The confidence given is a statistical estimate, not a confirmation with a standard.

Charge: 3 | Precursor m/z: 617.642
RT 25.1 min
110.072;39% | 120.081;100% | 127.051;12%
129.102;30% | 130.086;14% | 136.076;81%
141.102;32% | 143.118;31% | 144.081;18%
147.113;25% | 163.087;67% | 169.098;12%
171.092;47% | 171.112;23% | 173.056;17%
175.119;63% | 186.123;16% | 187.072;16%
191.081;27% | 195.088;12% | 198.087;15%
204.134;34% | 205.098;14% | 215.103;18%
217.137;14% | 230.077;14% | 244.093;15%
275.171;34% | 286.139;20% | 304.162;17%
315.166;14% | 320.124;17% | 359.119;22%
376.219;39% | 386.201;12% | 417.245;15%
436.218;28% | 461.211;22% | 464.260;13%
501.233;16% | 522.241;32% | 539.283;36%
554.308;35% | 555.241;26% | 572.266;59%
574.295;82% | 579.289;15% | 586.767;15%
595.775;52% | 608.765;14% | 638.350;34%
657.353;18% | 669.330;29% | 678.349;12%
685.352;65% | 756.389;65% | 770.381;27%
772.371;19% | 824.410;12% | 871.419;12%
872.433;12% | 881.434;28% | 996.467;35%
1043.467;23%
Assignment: K(cam)EADAIAVDGGEVYTAGK (confidence 55%) or (cam)-KEADAIAVDGGEVYTAGK (confidence 35%)
The peaks do not settle the modification site.
Annotated peaks, taking the likeliest candidate:
| m/z | ion |
|---|---|
| 129.102 | y1-H2O+ |
| 130.086 | y1-NH3+ |
| 136.076 | Imm-Y |
| 147.113 | y1+ |
| 186.123 | y2-H2O+ |
| 204.134 | y2+ |
| 230.077 | int. DGG |
| 244.093 | int. GGE |
| 275.171 | y3+ |
| 286.139 | int. AVD |
| 315.166 | b2+ |
| 359.119 | int. DGGE |
| 376.219 | y4+ |
| 386.201 | b3+ |
| 501.233 | b4+ |
| 539.283 | y5+ |
| 555.241 | b5-NH3+ |
| 572.266 | b5+ |
| 638.350 | y6+ |
| 657.353 | a6+ |
| 685.352 | b6+ |
| 756.389 | b7+ |
| 824.410 | y8+ |
| 881.434 | y9+ |
| 996.467 | y10+ |

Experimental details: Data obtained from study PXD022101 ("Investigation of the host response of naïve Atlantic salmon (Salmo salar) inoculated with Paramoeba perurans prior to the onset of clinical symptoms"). Derived from Salmo salar. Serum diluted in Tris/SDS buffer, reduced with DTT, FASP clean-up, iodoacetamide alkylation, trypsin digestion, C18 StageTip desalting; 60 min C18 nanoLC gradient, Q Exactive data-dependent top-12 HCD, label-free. Recorded for this sample: material: blood serum. The proteins had been digested by trypsin. Mass spectrometer: Q Exactive. Fragmentation method: HCD.